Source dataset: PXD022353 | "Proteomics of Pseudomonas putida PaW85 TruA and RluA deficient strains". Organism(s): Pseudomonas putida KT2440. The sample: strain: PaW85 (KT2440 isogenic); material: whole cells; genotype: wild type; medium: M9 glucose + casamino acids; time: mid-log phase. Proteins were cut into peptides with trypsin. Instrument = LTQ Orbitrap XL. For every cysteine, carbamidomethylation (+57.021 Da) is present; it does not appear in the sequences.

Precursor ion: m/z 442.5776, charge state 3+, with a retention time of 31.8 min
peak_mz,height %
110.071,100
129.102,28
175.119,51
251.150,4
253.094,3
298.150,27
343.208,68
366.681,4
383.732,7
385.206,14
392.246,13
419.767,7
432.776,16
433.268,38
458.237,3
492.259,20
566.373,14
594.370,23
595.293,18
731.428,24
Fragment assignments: {"y1 +R": 175.12, "y3 +PA": 343.21, "y4 +D": 458.24, "y5 +H": 595.29, "y5++": 298.15, "y6++ +H": 366.68, "b6": 594.37, "b7 +H": 731.43, "b9++ +HD": 492.26, "a6": 566.37, "int(HD)": 253.09, "imm H": 110.07}
Rank 1: RLPGAVHHDPAR
Assignment confidence: 0.90
Next best: n/a
PTMs: none
Formula: C57H92N22O15
Precursor error: -0.2 ppm
Share of listed intensity explained: 74%
Bonds covered: 5 of 11
Organism: Pseudomonas putida